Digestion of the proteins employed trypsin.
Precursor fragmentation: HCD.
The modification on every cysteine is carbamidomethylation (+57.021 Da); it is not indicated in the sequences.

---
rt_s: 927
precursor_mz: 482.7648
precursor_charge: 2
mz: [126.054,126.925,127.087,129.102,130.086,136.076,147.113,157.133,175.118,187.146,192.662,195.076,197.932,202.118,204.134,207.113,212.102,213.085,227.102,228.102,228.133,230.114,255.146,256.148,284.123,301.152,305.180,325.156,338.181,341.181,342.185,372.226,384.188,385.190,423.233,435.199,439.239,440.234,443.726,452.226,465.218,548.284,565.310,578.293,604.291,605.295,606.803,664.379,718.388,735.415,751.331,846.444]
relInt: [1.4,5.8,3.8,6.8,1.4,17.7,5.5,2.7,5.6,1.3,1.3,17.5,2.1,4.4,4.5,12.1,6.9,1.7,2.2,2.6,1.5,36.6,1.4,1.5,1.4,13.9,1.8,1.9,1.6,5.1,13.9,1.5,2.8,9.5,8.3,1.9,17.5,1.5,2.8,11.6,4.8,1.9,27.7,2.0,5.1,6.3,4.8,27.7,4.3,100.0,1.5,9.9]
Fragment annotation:
- 175.118: y1 +R
- 338.181: y2 +Y
- 452.226: y3 +N
- 565.310: y4 +I
- 664.379: y5 +V
- 735.415: y6 +A
- 230.114: b2 +TQ
- 301.152: b3 +A
- 435.199: y3-NH3
- 548.284: y4-NH3
- 718.388: y6-NH3
- 846.444: y7-NH3
- 212.102: b2-H2O
- 213.085: b2-NH3
- 284.123: b3-NH3
- 202.118: a2
- 228.133: int IN
- 136.076: imm(Y)
Best hit: TQAVINYR
Probability: 0.99
Also possible: n/a
PTMs: none
Calculated mass: 963.5138 Da
Precursor error: +1.3 ppm
Matched intensity: 63%
Cleavages seen: 6 of 7
Precursor neutral mass: 963.515 Da
Residues whose order the peaks leave open: T1-Q2